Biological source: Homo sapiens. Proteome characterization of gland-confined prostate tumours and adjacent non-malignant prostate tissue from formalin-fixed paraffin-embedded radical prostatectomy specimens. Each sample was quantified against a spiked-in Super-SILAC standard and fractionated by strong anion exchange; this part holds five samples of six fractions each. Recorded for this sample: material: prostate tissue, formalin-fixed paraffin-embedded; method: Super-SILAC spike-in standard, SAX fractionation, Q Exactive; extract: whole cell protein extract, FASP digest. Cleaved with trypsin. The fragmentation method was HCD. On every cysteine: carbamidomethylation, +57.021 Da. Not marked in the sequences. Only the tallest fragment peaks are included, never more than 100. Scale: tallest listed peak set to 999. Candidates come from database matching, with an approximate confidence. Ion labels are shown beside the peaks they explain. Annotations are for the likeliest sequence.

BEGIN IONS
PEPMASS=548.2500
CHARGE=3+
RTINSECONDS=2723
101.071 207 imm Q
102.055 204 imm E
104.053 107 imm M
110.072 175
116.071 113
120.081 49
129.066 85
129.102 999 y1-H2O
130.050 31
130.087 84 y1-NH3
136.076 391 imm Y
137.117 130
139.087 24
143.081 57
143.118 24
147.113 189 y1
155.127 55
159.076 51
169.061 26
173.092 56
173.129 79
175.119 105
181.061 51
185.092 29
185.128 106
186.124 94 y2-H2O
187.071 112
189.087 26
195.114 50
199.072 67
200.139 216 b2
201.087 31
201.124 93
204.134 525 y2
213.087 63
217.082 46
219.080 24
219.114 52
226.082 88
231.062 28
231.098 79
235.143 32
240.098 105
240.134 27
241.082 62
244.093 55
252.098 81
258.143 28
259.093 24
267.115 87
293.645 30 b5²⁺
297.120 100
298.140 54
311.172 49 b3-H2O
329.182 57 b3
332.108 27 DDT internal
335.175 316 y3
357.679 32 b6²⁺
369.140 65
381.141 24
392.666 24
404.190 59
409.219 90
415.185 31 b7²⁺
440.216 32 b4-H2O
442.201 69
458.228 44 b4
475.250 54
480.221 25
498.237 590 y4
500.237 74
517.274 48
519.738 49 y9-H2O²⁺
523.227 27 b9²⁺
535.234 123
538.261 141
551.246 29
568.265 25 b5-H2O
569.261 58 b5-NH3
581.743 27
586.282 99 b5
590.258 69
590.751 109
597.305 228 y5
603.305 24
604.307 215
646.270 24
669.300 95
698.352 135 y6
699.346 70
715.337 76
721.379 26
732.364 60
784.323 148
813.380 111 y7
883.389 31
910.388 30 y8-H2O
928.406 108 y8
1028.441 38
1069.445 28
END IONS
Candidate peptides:
#1 AKEEQQDDTVYMGK at M+1 - strong, 90%
Intensity explained: 53%
Bond coverage: 12 of 13
Protein: Dynactin subunit 1 (DCTN1, Q14203)
Position in protein: 1234-1247
Species: Homo sapiens
Observed mass: 1641.728 Da (M+1 peak)